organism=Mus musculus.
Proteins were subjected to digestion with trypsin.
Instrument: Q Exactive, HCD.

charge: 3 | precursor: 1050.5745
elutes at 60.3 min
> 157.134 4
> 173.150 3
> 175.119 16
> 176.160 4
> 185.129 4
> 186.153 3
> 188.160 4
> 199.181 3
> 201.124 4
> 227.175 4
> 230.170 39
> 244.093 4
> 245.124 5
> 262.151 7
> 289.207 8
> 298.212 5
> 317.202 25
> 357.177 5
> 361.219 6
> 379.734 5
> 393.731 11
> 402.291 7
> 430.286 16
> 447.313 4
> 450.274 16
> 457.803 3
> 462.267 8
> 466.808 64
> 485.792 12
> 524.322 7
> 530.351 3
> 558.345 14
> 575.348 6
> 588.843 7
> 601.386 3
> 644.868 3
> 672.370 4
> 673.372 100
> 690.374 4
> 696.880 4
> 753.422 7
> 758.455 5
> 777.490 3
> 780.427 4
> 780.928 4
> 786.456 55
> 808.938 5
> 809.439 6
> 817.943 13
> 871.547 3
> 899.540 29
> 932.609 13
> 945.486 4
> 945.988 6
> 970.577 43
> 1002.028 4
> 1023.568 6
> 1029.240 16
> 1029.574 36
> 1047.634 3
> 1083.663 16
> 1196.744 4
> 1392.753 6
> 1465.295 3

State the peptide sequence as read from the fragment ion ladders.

A precursor at m/z 1050.5745 with charge 3+ means a neutral mass of 3148.702 Da.

The y ladder begins at 19.018 (water plus a proton) and is read from the C-terminus:
y1 175.119: +156.101 = R
y2 262.151: +87.032 = S
y3 361.219: +99.068 = V
y4 462.267: +101.048 = T
y5 575.348: +113.081 = L/I
y6 932.609: +357.261 = K(+229.16)
y7 1047.634: +115.025 = D
y 1392.753: +345.119 = a stretch of undetermined residues
Between the last y ion and the whole peptide (MH+): 1756.96 = a stretch of undetermined residues

For the b series, read from the N-terminus and start from a proton (1.007):
b1 317.202: +316.195 = S with the terminal +229.16
b2 430.286: +113.084 = L/I
b3 558.345: +128.059 = Q
b4 673.372: +115.027 = D
b5 786.456: +113.084 = L/I
b6 899.540: +113.084 = L/I
b7 970.577: +71.037 = A
b8 1083.663: +113.086 = L/I
b9 1196.744: +113.081 = L/I

From b 1196.744, y 1392.753 and the neutral mass: 561.22 = a stretch of undetermined residues

Together the steps give [TMT6plex]-SLQDLLALL[561.22 Da][345.119 Da]DK[TMT6plex]LTVSR, with each open stretch written as its mass. L stands for leucine or isoleucine, which have the same mass.

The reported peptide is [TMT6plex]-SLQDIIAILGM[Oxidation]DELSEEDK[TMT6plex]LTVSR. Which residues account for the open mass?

561.22 = GM[Oxidation]DEL (calculated 561.210)
345.119 = SEE (calculated 345.117)
The whole peptide comes to 3148.694 Da, against 3148.702 measured.

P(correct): 99%
Assignments: {"157.134": "internal-IA-CO", "175.119": "y1+", "185.129": "internal-IA", "199.181": "internal-II-CO", "201.124": "internal-LS", "227.175": "internal-II", "230.170": "intact tag", "244.093": "internal-QD", "245.124": "y2-NH3+", "262.151": "y2+", "289.207": "a1+", "298.212": "internal-IIA", "317.202": "b1+", "357.177": "internal-LQD", "361.219": "y3+", "402.291": "a2+", "430.286": "b2+", "457.803": "y6-H2O++", "462.267": "y4+", "466.808": "y6++", "524.322": "y7++", "530.351": "a3+", "558.345": "b3+", "575.348": "y5+", "588.843": "y8++", "673.372": "b4+", "696.880": "y10++", "753.422": "y11++", "786.456": "b5+", "808.938": "y12-H2O++", "809.439": "y12-H2O++ 13C", "817.943": "y12++", "871.547": "a6+", "899.540": "b6+", "932.609": "y6+", "970.577": "b7+", "1029.240": "p-CH4SO+++", "1029.574": "p-CH4SO+++ 13C", "1047.634": "y7+", "1083.663": "b8+", "1196.744": "b9+", "1392.753": "y10+"}